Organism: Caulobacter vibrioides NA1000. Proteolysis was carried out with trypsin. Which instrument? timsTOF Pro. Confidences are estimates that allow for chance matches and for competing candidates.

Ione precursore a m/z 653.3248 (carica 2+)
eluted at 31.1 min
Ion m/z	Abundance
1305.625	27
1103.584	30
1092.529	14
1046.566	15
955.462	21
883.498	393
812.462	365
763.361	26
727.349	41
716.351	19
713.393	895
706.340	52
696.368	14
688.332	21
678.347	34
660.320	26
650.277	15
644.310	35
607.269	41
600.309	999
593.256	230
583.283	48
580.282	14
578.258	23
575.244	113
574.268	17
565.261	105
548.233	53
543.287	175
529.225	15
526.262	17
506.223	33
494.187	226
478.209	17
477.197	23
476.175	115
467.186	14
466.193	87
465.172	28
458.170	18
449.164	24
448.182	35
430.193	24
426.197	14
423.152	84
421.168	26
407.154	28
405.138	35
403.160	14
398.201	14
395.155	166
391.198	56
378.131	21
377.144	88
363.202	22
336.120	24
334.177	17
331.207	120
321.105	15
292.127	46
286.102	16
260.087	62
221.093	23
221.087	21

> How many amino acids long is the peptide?
13 amino acid residues.

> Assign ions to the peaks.
y3 +GVR = 331.207 | y5 +PD = 543.287 | y6 +G = 600.309 | y7 +I = 713.393 | y8 +V = 812.462 | y9 +A = 883.498 | y10 +Y = 1046.566 | y11 +G = 1103.584 | b3 +SDG = 260.087 | b4 +Y = 423.152 | b5 +A = 494.187 | b6 +V = 593.256 | b7 +I = 706.340 | b8 +G = 763.361 | y5-NH3 = 526.262 | y6-NH3 = 583.283 | y7-NH3 = 696.368 | b4-H2O = 405.138 | b5-H2O = 476.175 | b6-H2O = 575.244 | b7-H2O = 688.332 | a4 = 395.155 | a5 = 466.193 | a6 = 565.261 | a7 = 678.347 | GY internal = 221.093 | GYA internal = 292.127 | YAV internal = 334.177 | DGY internal = 336.120 | GYAV internal = 391.198 | DGYA internal = 407.154

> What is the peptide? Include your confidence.
SDGYAVIGPDGVR
Assignment confidence: 99%
Other possibilities: none found

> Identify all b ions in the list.
b3, b4, b5, b6, b7 and b8.

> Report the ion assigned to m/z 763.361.
The peak at m/z 763.361 is the ion b8, which here means the first 8 residues (SDGYAVIG), charge 1+.

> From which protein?
ABC transporter, periplasmic component (CCNA_02275, A0A0H3C9E9), residues 62 to 74.

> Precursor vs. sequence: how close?
Compared with the calculated m/z (653.3253), the error amounts to -0.8 ppm.